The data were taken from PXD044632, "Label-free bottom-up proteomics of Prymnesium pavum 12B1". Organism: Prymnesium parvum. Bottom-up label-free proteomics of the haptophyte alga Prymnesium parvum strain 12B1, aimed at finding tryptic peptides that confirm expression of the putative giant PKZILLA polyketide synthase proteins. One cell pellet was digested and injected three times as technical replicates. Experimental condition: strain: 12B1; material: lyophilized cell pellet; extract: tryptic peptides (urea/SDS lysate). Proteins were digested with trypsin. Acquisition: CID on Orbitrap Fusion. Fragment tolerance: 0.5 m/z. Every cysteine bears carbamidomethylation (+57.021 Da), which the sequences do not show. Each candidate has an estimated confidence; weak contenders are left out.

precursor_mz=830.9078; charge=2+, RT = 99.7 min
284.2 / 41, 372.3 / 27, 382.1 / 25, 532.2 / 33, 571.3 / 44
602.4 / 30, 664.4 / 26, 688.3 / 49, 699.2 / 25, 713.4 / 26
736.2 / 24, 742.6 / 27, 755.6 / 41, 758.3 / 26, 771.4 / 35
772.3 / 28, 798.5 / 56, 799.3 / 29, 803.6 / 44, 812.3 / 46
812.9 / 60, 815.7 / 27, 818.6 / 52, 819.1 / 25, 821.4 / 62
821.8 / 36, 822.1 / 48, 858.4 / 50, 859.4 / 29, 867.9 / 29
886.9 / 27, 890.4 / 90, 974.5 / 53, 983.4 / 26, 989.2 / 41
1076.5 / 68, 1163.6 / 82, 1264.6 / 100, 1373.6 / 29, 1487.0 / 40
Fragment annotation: 688.3 [y6], 803.6 [y7], 890.4 [y8], 1076.5 [y9], 1163.6 [y10], 1264.6 [y11], 284.2 [b3], 771.4 [b7], 858.4 [b8], 1373.6 [b13], 821.4 [parent-H2O++], 859.4 [b8 isotope]
Best match: PADLTSWSDSEALLR (confidence 99%)
Molecular formula: C72H113N19O26 | Theoretical neutral mass: 1659.8104 Da | Bonds covered: 8 of 14 | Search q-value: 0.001 | Taxon: Prymnesium parvum | Observed mass: 1659.801 Da | Stretches of unproven order: P1-D3, S10-L13, L14-R15